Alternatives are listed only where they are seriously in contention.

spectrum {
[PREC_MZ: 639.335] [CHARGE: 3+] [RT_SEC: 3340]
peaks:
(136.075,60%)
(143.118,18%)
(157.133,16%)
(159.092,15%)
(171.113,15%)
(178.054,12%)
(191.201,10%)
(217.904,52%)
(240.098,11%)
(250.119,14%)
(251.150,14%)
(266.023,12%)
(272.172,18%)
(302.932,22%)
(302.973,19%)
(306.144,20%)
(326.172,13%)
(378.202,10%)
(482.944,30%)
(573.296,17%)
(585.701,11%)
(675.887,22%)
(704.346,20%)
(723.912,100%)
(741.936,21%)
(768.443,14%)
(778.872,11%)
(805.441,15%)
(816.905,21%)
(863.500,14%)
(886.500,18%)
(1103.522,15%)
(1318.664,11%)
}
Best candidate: VALSNISKDGNLMETAPR
Probability: 0.90
Elemental formula: C80H138N24O28S; Theoretical neutral mass: 1914.9833 Da; Protein's organism: Homo sapiens; Measured neutral mass: 1914.983 Da; Residues the ladder does not order: V1-A2, S4-I6, S7-K8, D9-L12, E14-A16, P17-R18
Peak annotations:
y15(2+) 816.905
y6 704.346
a2 143.118
y2 272.172
y5 573.296
y10 1103.522
b2 171.113
b15-NH3(2+) 778.872
y12 1318.664

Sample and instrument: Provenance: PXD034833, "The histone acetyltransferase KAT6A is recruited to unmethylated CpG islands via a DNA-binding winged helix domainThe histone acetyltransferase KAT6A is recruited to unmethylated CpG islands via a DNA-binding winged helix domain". Taxon: Homo sapiens. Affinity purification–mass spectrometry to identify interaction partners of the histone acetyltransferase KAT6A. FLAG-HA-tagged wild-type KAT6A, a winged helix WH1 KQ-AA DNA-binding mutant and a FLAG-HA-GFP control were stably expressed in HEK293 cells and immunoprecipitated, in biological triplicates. Experimental condition: strain: HEK293; material: cells; extract: FLAG immunoprecipitation. Proteins were proteolysed with trypsin. Recorded with HCD fragmentation (instrument: Q Exactive HF).